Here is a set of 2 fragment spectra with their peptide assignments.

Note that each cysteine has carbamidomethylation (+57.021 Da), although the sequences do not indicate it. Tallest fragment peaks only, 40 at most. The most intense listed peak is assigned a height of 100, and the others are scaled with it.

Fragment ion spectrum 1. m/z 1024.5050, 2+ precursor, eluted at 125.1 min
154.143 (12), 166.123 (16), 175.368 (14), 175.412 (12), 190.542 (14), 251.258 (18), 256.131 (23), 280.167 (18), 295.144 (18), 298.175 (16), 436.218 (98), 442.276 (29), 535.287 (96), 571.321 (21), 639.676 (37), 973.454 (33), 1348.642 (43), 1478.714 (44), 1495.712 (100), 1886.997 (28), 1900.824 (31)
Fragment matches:
m/z 1495.712: y13
m/z 436.218: b4-H2O
m/z 535.287: b5-H2O
m/z 1348.642: y12
m/z 973.454: y9
m/z 442.276: y4
m/z 256.131: b2
m/z 571.321: y5
m/z 295.144: internal FF
m/z 280.167: internal PTV-H2O
m/z 298.175: internal PTV
Peptide call: [Acetyl]-VNPTVFFDITADDEPLGR
ID confidence: fairly high, 90%
Modifications: acetylation on the N-terminus
Precursor mass error: +2.7 ppm
Intensity explained: 69%
Cleavages seen: 6 of 17
Residues the ladder does not order: V1-N2, P3-V5, F7-I9, T10-D13, P15-R18

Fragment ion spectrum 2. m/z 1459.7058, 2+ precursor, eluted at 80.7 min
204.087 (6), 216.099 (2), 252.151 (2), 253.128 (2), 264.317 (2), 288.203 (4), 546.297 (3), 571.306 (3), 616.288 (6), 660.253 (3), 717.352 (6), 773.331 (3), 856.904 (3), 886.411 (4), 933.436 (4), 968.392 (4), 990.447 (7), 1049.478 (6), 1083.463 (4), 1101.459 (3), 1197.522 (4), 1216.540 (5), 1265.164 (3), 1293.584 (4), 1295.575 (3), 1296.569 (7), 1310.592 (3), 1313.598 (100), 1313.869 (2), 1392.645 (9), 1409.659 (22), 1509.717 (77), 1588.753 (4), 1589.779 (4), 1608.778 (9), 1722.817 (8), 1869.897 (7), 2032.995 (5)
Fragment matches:
m/z 1313.598: y12
m/z 1509.717: y14
m/z 1409.659: b12
m/z 1608.778: y15
m/z 1392.645: b12-NH3
m/z 1722.817: y16
m/z 1869.897: y17
m/z 990.447: y9
m/z 1296.569: y12-NH3
m/z 717.352: y6
m/z 1049.478: b9
m/z 1216.540: y11
m/z 886.411: b8
m/z 1588.753: b14-NH3
m/z 288.203: y2
m/z 933.436: y8
m/z 1295.575: y12-H2O
m/z 571.306: b5
m/z 1310.592: b11
m/z 546.297: y4
m/z 216.099: internal SQ
Peptide call: LLSQEEGEYFNVPVPPEGSEGNEELR
ID confidence: high, 99%
Modifications: none
Precursor mass error: +12.1 ppm
Intensity explained: 83%
Cleavages seen: 13 of 25
Residues the ladder does not order: L1-E5, E6-E8, P13-V14, P16-E17, S19-E20, G21-N22, L25-R26

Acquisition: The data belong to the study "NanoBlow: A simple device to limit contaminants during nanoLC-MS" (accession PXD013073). The sample is from Mus musculus. Conditions of this sample: material: brain tryptic digest; dose: 100 ng peptide injected. Digestion: trypsin. Precursors were fragmented using HCD; instrument: Q Exactive.